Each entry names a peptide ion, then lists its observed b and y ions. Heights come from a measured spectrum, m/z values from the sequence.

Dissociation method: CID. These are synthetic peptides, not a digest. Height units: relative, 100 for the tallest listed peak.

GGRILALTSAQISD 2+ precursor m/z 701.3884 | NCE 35
221.077	5 <y2>;
271.151	3 <b3>;
334.161	10 <y3>;
341.224	2 <b7^2>;
384.235	4 <b4>;
462.219	11 <y4>;
470.782	6 <b10^2>;
497.319	25 <b5>;
533.257	5 <y5>;
534.812	60 <b11^2>;
568.357	86 <b6>;
591.354	93 <b12^2>;
620.289	40 <y6>;
634.870	100 <b13^2>;
644.367	16 <y12^2>;
672.878	50 <y13^2>;
681.441	53 <b7>;
721.336	27 <y7>;
782.488	26 <b8>;
834.420	14 <y8>;
869.520	13 <b9>;
905.457	14 <y9>;
940.557	26 <b10>;
1018.542	4 <y10>;
1068.616	44 <b11>;
1131.626	3 <y11>;
1181.700	13 <b12>

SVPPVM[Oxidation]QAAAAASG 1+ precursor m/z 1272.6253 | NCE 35
826.413	3 <b8>;
897.450	4 <b9>;
968.487	6 <b10>;
1039.524	12 <b11>;
1086.525	100 <y12>;
1110.561	15 <b12>;
1197.593	12 <b13>

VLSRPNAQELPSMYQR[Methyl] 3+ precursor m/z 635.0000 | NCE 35
213.160	4 <b2>;
398.195	34 <y6^2>;
433.746	4 <b8^2>;
454.737	39 <y7^2>;
480.257	6 <y3>;
498.267	41 <b9^2>;
519.258	1 <y8^2>;
553.346	2 <b5>;
554.809	100 <b10^2>;
583.287	3 <y9^2>;
603.336	8 <b11^2>;
611.297	4 <y4>;
618.806	4 <y10^2>;
646.852	3 <b12^2>;
675.827	1 <y11^2>;
698.329	6 <y5>;
712.372	7 <b13^2>;
724.354	1 <y12^2>;
738.426	1 <b7>;
793.903	3 <b14^2>;
795.382	80 <y6>;
802.404	1 <y13^2>;
845.920	62 <y14^2>;
857.933	4 <b15^2>;
866.484	3 <b8>;
902.462	2 <y15^2>;
908.466	7 <y7>;
995.527	7 <b9>;
1037.508	2 <y8>;
1108.611	15 <b10>

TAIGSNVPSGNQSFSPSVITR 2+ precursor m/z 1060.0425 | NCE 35
389.251	3 <y3>;
488.319	1 <y4>;
643.341	17 <b7>;
672.404	18 <y6>;
738.876	5 <y14^2>;
759.436	14 <y7>;
788.410	2 <y15^2>;
888.947	1 <y17^2>;
906.504	3 <y8>;
917.458	10 <y18^2>;
974.000	8 <y19^2>;
993.536	7 <y9>;
998.490	2 <b11>;
1121.595	3 <y10>;
1126.549	4 <b12>;
1213.581	1 <b13>;
1235.638	2 <y11>;
1292.659	2 <y12>;
1360.649	6 <b14>;
1379.691	3 <y13>;
1447.681	9 <b15>;
1476.744	100 <y14>;
1575.812	2 <y15>;
1631.766	1 <b17>;
1730.834	4 <b18>;
1833.909	2 <y18>;
1843.918	2 <b19>;
1944.966	2 <b20>

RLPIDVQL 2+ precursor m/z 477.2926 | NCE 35
260.160	24 <y2>;
270.192	8 <b2>;
298.182	2 <b5^2>;
347.716	89 <b6^2>;
359.229	4 <y3>;
411.745	100 <b7^2>;
595.356	43 <b5>;
684.393	8 <y6>;
694.425	57 <b6>;
822.483	43 <b7>